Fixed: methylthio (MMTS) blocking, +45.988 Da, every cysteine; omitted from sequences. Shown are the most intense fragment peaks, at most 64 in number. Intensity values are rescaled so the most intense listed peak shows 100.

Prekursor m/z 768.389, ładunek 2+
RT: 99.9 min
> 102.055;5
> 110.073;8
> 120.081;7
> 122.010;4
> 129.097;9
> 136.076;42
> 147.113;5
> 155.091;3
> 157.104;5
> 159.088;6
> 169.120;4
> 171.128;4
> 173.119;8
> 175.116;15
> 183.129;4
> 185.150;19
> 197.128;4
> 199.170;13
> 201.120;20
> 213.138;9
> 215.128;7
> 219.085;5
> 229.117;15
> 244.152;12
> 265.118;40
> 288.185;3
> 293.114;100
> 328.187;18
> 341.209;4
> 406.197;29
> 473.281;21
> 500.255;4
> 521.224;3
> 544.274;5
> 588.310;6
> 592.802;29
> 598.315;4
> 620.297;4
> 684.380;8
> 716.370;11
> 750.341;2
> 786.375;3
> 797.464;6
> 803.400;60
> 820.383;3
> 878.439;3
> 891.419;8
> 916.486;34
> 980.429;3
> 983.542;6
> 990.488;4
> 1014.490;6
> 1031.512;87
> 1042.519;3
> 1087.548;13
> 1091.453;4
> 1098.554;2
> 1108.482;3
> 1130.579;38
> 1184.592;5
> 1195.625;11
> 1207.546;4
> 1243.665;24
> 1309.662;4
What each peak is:
  102.055 E immonium
  136.076 Y immonium
  175.116 y1
  229.117 int. DI
  265.118 a2
  293.114 b2
  328.187 int. LVD
  406.197 b3
  473.281 y4
  588.310 y5
  620.297 b5
  716.370 y6
  786.375 y7-NH3
  803.400 y7
  916.486 y8
  1014.490 y9-NH3
  1031.512 y9
  1130.579 y10
  1243.665 y11
Peptide call: YELVDISQDNALR [high, 99%]
Theoretical neutral mass: 1534.7627 Da | Intensity explained: 65% | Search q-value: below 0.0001 | Protein's organism: Gallus gallus | Precursor neutral mass: 1534.763 Da | Residues the ladder does not order: Y1-E2, N10-L12

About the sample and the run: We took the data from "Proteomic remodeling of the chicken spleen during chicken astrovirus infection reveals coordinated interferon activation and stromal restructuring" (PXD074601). The sample was sourced from Gallus gallus. Sample conditions: strain: specific-pathogen-free White Leghorn; material: spleen; time: 4 days post-infection. Proteins were cut into peptides with trypsin. Measurements were performed with Q Exactive as the instrument.